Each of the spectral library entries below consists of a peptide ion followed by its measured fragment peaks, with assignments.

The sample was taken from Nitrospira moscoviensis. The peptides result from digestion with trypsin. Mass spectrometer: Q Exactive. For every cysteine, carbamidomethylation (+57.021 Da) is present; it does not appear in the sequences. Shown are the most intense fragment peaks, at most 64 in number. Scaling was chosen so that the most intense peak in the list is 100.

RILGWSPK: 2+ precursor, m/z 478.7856
70.066; 100 imm. P
72.081; 8
72.206; 15
72.265; 19
72.269; 22
73.048; 6
75.255; 7
76.999; 7
79.923; 7
84.081; 50 imm. K-NH3
86.097; 19 imm. L/I
91.058; 24
92.906; 9
101.107; 10 imm. K
117.583; 8
129.102; 74 y1-H2O
130.064; 33
130.086; 16 y1-NH3
147.112; 41 y1
149.044; 13
150.045; 10
159.091; 8 imm. W
167.055; 63
168.056; 21
169.052; 25
183.150; 8
209.046; 7
221.084; 14
221.826; 7
223.061; 10
223.082; 10
225.042; 46
226.042; 14
226.153; 41 y2-H2O
227.039; 45
228.020; 7
229.018; 9
239.094; 66
240.094; 42
241.091; 73
244.164; 95 y2
295.102; 11
297.099; 27
299.061; 41
301.025; 10
301.058; 66
315.110; 9
322.912; 7
331.196; 8 y3
355.068; 19
355.279; 8 a3
371.118; 28
432.715; 7
440.298; 18 b4
584.347; 14
598.373; 13
626.367; 15 b5
683.392; 16
685.414; 46 a6
686.407; 13
695.391; 23 b6-H2O
713.405; 49 b6
767.999; 8
894.152; 8
Chance of being right: 0.99

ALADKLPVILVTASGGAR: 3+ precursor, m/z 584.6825
121.083; 10
129.101; 35
130.085; 14
136.075; 13
144.149; 7
147.112; 21
157.133; 39 a2
157.953; 9
159.091; 10
169.132; 13
175.118; 40 y1
183.113; 9 int. VT-H2O
185.127; 28 b2
201.123; 8 int. VT
227.101; 11
258.144; 18
301.015; 13
310.211; 8 int. LPV
322.680; 8
358.221; 13
360.197; 24 y4
428.760; 13
447.228; 50 y5
485.303; 12
518.267; 44 y6
550.240; 9
603.588; 8
612.369; 24 b6
616.350; 43
619.313; 100 y7
680.871; 21
681.376; 30
695.928; 9
718.382; 47 y8
725.451; 16
808.488; 60 b8
824.748; 9
831.458; 12 y9
850.539; 14
921.571; 35 b9
1034.660; 11 b10
1485.683; 9
Chance of being right: 0.99

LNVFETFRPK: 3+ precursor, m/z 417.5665
87.056; 5 imm. N
87.100; 10
92.906; 5
102.055; 6 imm. E
107.894; 4
110.071; 6
115.086; 6
120.080; 100 imm. F
120.089; 7
127.086; 9
129.102; 13 y1-H2O
130.086; 5 y1-NH3
131.118; 6
141.102; 16
147.112; 4 y1
169.096; 31
175.118; 5
183.112; 30
185.164; 5
186.123; 72 int. NV-CO
194.080; 4
200.138; 6 a2
209.035; 5
211.107; 15 b2-NH3
214.118; 18 int. NV
219.148; 28 int. VF-CO
228.133; 32 b2
244.165; 15 y2
247.143; 13 int. VF
249.122; 28 int. TF
277.118; 13 int. FE
282.181; 11
288.201; 24
316.163; 16
344.154; 5
346.973; 11
368.857; 4
380.209; 15 y6-H2O++
388.197; 5
400.266; 5 y3
405.226; 5 int. TFR
436.291; 11
453.743; 7 y7-H2O++
462.743; 6
517.274; 4
520.282; 7
534.260; 9
547.333; 21 y4
631.331; 7
648.379; 54 y5
681.328; 8
718.925; 6
759.403; 12
777.419; 43 y6
924.492; 34 y7
925.479; 17
1198.704; 5
1256.913; 7
Chance of being right: 0.99